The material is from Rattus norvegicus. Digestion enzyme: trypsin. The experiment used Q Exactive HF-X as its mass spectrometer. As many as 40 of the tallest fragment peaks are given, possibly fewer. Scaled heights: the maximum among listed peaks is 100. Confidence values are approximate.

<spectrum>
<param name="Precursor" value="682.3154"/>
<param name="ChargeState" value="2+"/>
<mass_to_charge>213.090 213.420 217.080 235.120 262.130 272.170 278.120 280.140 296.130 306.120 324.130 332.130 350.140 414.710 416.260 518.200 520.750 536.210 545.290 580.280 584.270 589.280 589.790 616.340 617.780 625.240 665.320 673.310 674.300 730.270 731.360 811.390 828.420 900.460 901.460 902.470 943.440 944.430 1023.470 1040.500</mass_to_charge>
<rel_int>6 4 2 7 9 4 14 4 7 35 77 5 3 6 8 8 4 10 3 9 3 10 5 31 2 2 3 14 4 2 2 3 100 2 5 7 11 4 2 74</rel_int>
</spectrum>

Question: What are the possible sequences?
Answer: EGHPDPDAELQR 0.99

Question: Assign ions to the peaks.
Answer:
int(HP): 235.120
a3: 296.130
b3-H2O: 306.120
b3: 324.130
y7++: 414.710
y3: 416.260
b5-H2O: 518.200
y9++: 520.750
b5: 536.210
y10-H2O++: 580.280
y10++: 589.280
y5: 616.340
int(PDPDAE): 625.240
p-H2O++: 673.310
b7-H2O: 730.270
y6: 731.360
y7-NH3: 811.390
y7: 828.420
y8: 943.440
y9-NH3: 1023.470
y9: 1040.500

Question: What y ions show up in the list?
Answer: y3, y5, y6, y7, y8, y9 and y10.

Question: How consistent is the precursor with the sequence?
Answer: Error -0.1 ppm vs. calculated m/z 682.3155.

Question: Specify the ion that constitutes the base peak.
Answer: m/z: 828.420 | Ion: y7 | Description: the last 7 residues (PDAELQR), charge 1+